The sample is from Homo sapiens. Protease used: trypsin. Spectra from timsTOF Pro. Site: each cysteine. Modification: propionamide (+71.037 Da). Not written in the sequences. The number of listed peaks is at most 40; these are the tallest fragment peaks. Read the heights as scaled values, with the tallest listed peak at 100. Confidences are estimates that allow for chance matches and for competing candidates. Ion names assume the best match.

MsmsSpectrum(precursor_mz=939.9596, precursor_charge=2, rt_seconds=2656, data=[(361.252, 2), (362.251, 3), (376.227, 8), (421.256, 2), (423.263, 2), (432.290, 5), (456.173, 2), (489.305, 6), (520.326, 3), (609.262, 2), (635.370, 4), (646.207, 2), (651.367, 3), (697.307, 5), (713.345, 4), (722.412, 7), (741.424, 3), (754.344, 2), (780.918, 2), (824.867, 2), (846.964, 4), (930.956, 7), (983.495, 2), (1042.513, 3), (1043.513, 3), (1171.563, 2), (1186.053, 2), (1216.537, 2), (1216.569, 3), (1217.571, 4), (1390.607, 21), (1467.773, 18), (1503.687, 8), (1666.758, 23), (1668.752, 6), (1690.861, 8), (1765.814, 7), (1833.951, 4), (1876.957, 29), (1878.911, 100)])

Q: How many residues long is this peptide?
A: The peptide has 16 residues.

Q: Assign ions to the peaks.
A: [(1878.911, "precursor"), (1666.758, "y14"), (1390.607, "y12"), (1503.687, "y13"), (376.227, "b3"), (1765.814, "y15"), (930.956, "precursor-H2O^2"), (489.305, "b4"), (1043.513, "y10+i"), (1042.513, "y10"), (741.424, "y7"), (1216.569, "y11"), (824.867, "y14-H2O^2")]

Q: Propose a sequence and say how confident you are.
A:
#1 IVYICCGEDHTAALTK	almost certain, 99%

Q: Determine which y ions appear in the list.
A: y7, y10, y11, y12, y13, y14 and y15.

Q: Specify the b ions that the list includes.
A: b3 and b4.

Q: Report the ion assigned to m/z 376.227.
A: The identity of the m/z 376.227 peak is b3: the first 3 residues (IVY), charge 1+.

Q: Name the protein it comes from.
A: Probable E3 ubiquitin-protein ligase HERC4 (HERC4, Q5GLZ8), residues 244 to 259.